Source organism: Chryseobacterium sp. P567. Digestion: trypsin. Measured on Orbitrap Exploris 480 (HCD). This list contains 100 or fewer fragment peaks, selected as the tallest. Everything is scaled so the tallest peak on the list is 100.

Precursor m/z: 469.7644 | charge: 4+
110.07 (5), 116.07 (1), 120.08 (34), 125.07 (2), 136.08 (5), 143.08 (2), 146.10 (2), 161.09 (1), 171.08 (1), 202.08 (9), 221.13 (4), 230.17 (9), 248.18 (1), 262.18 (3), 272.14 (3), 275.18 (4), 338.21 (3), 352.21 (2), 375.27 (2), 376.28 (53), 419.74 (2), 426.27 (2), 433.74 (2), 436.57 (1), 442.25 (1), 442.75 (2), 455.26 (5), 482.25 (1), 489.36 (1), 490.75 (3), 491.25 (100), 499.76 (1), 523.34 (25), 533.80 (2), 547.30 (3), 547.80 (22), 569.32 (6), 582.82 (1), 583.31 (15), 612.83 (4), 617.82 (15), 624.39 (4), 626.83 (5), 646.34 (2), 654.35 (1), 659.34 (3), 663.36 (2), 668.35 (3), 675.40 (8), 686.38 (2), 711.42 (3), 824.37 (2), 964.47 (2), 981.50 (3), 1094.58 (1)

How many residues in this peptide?
Residue count: 12.

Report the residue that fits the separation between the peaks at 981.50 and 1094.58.
The gap comes to 113.08. The residue that fits is leucine or isoleucine (L/I), residue mass 113.08.

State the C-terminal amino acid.
Lysine (K).

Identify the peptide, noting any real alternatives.
#1 (tmt)-GRPYYDIASTFK(tmt) (0.99)

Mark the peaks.
y1 at 376.28, y2 at 523.34, y2 2+ at 262.18, y3 at 624.39, y4 at 711.42, b4 2+ at 352.21, b5 2+ at 433.74, b6 at 981.50, b6 2+ at 491.25, b7 at 1094.58, b7 2+ at 547.80, b8 2+ at 583.31, b9 2+ at 626.83, b2-NH3 at 426.27, b4-NH3 at 686.38, b6-NH3 at 964.47, b6-H2O 2+ at 482.25, b9-H2O 2+ at 617.82, b10-H2O 2+ at 668.35, Imm-F at 120.08, Imm-Y at 136.08, cleaved tag at 230.17

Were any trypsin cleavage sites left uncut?
No, none.

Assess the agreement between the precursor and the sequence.
The theoretical m/z is 469.7647, which gives an error of -0.6 ppm.

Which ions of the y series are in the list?
y1, y2, y3 and y4.

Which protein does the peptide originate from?
TonB-dependent receptor (EU348_19055, A0A411DS12, Chryseobacterium indologenes), residues 639 to 650.